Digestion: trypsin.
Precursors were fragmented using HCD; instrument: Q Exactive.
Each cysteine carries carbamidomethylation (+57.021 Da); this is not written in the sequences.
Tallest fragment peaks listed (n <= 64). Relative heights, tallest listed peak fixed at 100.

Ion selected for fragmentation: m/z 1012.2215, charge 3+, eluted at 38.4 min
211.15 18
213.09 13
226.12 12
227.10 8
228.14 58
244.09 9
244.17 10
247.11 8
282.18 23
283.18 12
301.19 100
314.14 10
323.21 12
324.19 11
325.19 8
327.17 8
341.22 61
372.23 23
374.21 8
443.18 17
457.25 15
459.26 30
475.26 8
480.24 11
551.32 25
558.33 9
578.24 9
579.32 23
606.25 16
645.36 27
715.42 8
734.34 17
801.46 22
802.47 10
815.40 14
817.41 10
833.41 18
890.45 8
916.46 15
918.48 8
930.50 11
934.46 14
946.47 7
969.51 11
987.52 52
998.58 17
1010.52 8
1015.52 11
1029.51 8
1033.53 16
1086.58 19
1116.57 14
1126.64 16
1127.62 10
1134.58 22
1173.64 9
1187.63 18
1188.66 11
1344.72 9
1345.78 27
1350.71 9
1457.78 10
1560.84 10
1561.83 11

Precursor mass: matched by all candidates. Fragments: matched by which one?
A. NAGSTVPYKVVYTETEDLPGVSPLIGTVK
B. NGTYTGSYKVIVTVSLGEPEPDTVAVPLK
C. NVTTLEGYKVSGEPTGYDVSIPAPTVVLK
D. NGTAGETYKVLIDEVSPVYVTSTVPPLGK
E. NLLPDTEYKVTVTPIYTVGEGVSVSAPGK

Candidate E. Per candidate, the matched b and y ions number 1 for A, 0 for B, 1 for C, 2 for D and 15 for E.

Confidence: confident
What each peak is: int LP (211.15); int PD (213.09); int APG (226.12); b2+ (228.14); int GEG (244.09); y3-H2O+ (283.18); y3+ (301.19); int PDT (314.14); b3-H2O+ (323.21); b3-NH3+ (324.19); b3+ (341.22); y4+ (372.23); int PIY (374.21); int PDTE (443.18); y5+ (459.26); int TPIY (475.26); y6+ (558.33); int PDTEY (606.25); y7+ (645.36); int PDTEYK (734.34); y9+ (801.46); y10+ (930.50); b8+ (946.47); y11-H2O+ (969.51); y11+ (987.52); y12+ (1086.58); y22++ (1126.64); b10+ (1173.64); y13+ (1187.63); y14+ (1350.71); b13-NH3+ (1457.78); y16+ (1560.84)